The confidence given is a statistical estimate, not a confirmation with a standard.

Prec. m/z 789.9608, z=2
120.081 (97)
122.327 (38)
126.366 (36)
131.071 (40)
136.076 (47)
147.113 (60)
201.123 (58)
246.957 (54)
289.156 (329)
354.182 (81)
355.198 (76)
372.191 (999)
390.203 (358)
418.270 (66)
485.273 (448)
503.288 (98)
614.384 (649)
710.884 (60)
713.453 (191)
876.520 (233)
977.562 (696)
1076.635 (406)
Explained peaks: 372.191: b(3)-H2O | 977.562: y(9) | 614.384: y(6) | 485.273: b(4)-H2O | 1076.635: y(10) | 390.203: b(3) | 289.156: b(2) | 876.520: y(8) | 713.453: y(7) | 503.288: b(4) | 120.081: Imm-F | 355.198: PVAS internal | 418.270: y(4) | 147.113: y(1) | 201.123: VT internal | 136.076: Imm-Y
Rank 1: [+27.9949]-LFTLVTYVPVASIK
Est. probability: 90%
Mods: formylation on the N-terminus | Share of listed intensity explained: 94% | Cleavages seen: 9 of 13 | Stretches of unproven order: L1-F2, P9-V10, A11-I13

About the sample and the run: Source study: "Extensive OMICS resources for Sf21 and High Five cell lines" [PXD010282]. Species in the dataset: Spodoptera frugiperda and Trichoplusia ni. The sample: strain: High Five; material: cells; extract: tryptic peptides, high pH reversed-phase prefractionated; method: MaxQuant Andromeda peak list, HCD FTMS. Proteolytic enzyme: trypsin. Charge deconvolution was applied to those fragments whose charge was readable.